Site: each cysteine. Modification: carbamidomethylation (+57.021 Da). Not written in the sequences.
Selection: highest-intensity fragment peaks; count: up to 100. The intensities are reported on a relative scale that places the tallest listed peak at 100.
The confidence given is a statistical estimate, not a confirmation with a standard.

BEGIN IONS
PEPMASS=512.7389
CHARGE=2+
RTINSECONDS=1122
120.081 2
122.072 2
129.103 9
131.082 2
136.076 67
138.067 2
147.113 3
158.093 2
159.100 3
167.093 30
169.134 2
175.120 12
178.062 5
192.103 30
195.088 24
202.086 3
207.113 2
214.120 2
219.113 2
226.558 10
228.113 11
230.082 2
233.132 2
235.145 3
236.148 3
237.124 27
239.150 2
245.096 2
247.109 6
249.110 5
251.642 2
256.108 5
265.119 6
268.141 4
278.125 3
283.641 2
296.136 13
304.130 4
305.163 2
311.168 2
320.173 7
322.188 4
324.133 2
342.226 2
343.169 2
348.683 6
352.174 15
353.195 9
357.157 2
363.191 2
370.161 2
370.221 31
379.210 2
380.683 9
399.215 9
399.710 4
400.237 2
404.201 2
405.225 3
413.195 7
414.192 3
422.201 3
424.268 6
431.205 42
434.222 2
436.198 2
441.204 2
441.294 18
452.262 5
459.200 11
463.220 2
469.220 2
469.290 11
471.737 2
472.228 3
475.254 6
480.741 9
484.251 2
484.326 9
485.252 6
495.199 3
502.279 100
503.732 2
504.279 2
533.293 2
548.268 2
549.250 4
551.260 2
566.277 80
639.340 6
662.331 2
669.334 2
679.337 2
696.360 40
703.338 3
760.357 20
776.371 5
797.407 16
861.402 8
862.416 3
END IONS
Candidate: YTGHPM[Oxidation]FR
Assignment confidence: high, 99%
PTMs: oxidation on M6
Intensity explained: 61%
From protein: Probable butyrate kinase (buk, H9UAE4)
Position in protein: 140-147
Residues the ladder does not order: none
Labelled peaks: 502.279 y4-CH4SO, 566.277 y4, 136.076 imm. Y, 431.205 y7++, 696.360 y6-CH4SO, 237.124 a2, 760.357 y6, 797.407 y7-CH4SO, 352.174 y5++, 296.136 TGH internal, 175.120 y1, 459.200 b4, 480.741 precursor-CH4SO++, 380.683 y6++, 861.402 y7, 320.173 y5-CH4SO++, 265.119 b2, 247.109 b2-H2O, 348.683 y6-CH4SO++, 639.340 y5-CH4SO, 304.130 b3-H2O, 549.250 y4-NH3, 322.188 y2, 278.125 TGH-H2O internal, 703.338 y5, 405.225 y3-CH4SO, 422.201 y7-H2O++, 158.093 y1-NH3, 283.641 y4++, 305.163 y2-NH3, 503.732 precursor-H2O++, 548.268 y4-H2O, 251.642 y4-CH4SO++, 469.220 y3, 120.081 imm. F

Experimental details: Sample organism: Fervidobacterium pennivorans DSM 9078. Sample details: strain: DSM 9078; genome: CP003260. Peptides were produced with trypsin as the protease. What were the spectra measured on? Orbitrap Exploris 480.